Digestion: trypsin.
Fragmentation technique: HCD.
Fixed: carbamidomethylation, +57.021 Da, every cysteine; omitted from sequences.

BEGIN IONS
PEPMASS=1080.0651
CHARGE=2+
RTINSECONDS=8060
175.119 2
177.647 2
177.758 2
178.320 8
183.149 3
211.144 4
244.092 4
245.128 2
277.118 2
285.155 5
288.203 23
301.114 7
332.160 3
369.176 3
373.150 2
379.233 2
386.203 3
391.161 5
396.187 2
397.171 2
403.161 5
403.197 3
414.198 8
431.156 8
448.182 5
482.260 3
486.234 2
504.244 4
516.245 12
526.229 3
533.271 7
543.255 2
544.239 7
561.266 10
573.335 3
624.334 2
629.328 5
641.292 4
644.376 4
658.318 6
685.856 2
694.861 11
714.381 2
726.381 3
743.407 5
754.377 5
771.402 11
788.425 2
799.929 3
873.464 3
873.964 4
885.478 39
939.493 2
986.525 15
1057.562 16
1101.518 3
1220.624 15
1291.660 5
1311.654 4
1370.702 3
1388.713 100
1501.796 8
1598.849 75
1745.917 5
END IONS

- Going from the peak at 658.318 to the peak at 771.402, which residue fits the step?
  Gap 113.084: leucine or isoleucine (L/I), residue mass 113.084.

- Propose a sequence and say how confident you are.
  IGNEFPLPAYATPGSAGLDLR, probability 99%

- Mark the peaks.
  1388.713 (y14), 1598.849 (y16), 885.478 (y9), 288.203 (y2), 1057.562 (y11), 1220.624 (y12), 986.525 (y10), 694.861 (y14++), 771.402 (b7), 561.266 (b5), 414.198 (b4), 1501.796 (y15), 544.239 (b5-NH3), 533.271 (a5), 301.114 (internal GNE), 658.318 (b6), 285.155 (b3), 1291.660 (y13), 743.407 (a7), 391.161 (internal NEF), 448.182 (internal GNEF), 754.377 (b7-NH3), 1745.917 (y17), 244.092 (internal NE), 644.376 (y6), 211.144 (internal PL), 873.964 (y17++ isotope), 641.292 (b6-NH3), 504.244 (internal PAYAT), 183.149 (internal PL-CO), 386.203 (y3-NH3), 403.197 (internal PAYA), 332.160 (internal PAY), 873.464 (y17++), 1370.702 (y14-H2O), 573.335 (y5), 799.929 (y16++), 685.856 (y14-H2O++), 714.381 (y7-NH3), 373.150 (internal NEF-H2O), 788.425 (y8), 397.171 (b4-NH3), 245.128 (internal FP), 939.493 (b9), 396.187 (b4-H2O), 277.118 (internal EF), 175.119 (y1), 543.255 (b5-H2O), 379.233 (internal PLPA)